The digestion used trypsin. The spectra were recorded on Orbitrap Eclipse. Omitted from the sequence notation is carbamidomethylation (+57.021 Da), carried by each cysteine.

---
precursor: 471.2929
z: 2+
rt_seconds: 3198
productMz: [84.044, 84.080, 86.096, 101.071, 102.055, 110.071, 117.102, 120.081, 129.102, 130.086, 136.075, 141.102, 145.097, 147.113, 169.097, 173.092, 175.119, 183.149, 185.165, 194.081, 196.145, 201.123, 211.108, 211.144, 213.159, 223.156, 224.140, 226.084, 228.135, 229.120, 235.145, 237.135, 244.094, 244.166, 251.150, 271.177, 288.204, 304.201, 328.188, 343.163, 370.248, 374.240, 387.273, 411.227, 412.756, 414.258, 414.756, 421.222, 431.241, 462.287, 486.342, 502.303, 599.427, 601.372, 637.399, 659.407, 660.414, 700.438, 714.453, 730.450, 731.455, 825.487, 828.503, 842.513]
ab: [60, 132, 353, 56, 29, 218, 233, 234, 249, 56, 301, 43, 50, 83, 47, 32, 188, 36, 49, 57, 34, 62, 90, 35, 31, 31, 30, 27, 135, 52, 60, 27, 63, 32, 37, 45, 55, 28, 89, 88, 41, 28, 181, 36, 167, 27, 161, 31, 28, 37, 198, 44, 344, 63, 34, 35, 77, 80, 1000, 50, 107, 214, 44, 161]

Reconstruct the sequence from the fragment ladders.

In neutral form, the 2+ precursor at m/z 471.2929 has a mass of 940.571 Da.

Take water plus a proton (19.018) as the start and read the y series from the C-terminus:
y1 175.119: +156.101 = R
y2 288.204: +113.085 = L/I
y3 387.273: +99.069 = V
y4 486.342: +99.069 = V
y5 599.427: +113.085 = L/I
y6 714.453: +115.026 = D
y7 842.513: +128.060 = Q
Taking the last y ion from MH+ leaves 99.07 = V

The b series is read from the N-terminus and starts from a proton (1.007):
b2 228.135: +227.128 = maybe A + R, or L/I + N, or Q + V; order not shown
b3 343.163: +115.028 = D

For the matched peptide, VQDLVVLR, the calculated mass is 940.571 Da. The ladders do not distinguish L from I.

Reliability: confident
Peak assignments: 175.119 y1, 288.204 y2, 387.273 y3, 486.342 y4, 599.427 y5, 714.453 y6, 842.513 y7, 228.135 b2, 343.163 b3, 271.177 y2-NH3, 370.248 y3-NH3, 825.487 y7-NH3, 412.756 y7-H2O^2+, 211.108 b2-NH3, 462.287 p-H2O^2+, 185.165 internal-LV-CO, 201.123 internal-DL-CO, 213.159 internal-LV, 229.120 internal-DL, 244.094 internal-QD, 328.188 internal-DLV, 84.044 imm. Q-NH3, 86.096 imm. L/I, 101.071 imm. Q